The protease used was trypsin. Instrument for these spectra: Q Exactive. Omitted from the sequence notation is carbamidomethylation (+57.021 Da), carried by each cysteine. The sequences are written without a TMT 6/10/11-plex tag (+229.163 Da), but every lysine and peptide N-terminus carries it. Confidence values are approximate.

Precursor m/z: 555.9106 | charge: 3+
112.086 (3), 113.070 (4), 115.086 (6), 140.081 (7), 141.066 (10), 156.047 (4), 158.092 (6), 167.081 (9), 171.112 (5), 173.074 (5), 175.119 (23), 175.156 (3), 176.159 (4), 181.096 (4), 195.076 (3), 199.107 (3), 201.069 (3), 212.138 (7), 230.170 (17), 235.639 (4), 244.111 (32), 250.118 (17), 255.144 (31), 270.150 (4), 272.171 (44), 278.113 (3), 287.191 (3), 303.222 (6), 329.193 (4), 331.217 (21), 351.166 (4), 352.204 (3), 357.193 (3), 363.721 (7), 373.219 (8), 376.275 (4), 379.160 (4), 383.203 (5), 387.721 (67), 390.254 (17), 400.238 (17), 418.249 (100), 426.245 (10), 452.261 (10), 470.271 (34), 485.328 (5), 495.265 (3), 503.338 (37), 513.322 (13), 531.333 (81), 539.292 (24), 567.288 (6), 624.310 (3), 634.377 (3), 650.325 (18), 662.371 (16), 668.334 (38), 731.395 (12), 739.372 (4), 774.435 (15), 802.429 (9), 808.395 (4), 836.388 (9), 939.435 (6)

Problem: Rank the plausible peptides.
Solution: TSLMS[Phospho]AES[Phospho]PTPR (confidence 99%)

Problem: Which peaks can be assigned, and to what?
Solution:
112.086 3 imm(R-NH3)
113.070 4 none
115.086 6 none
140.081 7 none
141.066 10 none
156.047 4 none
158.092 6 y1-NH3
167.081 9 none
171.112 5 int(PT-CO)
173.074 5 none
175.119 23 y1
175.156 3 none
176.159 4 none
181.096 4 int(PT-H2O)
195.076 3 none
199.107 3 int(PT)
201.069 3 none
212.138 7 none
230.170 17 tag ion
235.639 4 y4++
244.111 32 none
250.118 17 none
255.144 31 y2-NH3
270.150 4 y5-H3PO4++
272.171 44 y2
278.113 3 none
287.191 3 none
303.222 6 a1
329.193 4 none
331.217 21 b1
351.166 4 none
352.204 3 none
357.193 3 none
363.721 7 none
373.219 8 y3
376.275 4 none
379.160 4 none
383.203 5 none
387.721 67 none
390.254 17 a2
400.238 17 b2-H2O
418.249 100 b2
426.245 10 none
452.261 10 y4-H2O
470.271 34 y4
485.328 5 none
495.265 3 none
503.338 37 a3
513.322 13 b3-H2O
531.333 81 b3
539.292 24 y5-H3PO4
567.288 6 none
624.310 3 none
634.377 3 a4
650.325 18 none
662.371 16 b4
668.334 38 y6-H3PO4
731.395 12 b5-H3PO4
739.372 4 y7-H3PO4
774.435 15 none
802.429 9 b6-H3PO4
808.395 4 none
836.388 9 none
939.435 6 none

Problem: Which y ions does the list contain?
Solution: y1, y2, y3 and y4.

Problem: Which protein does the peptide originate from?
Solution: Presenilin-2 (PSEN2, P49810), residues 18 to 29.

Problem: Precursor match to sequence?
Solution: The m/z calculates to 555.9101, so the error is +0.9 ppm.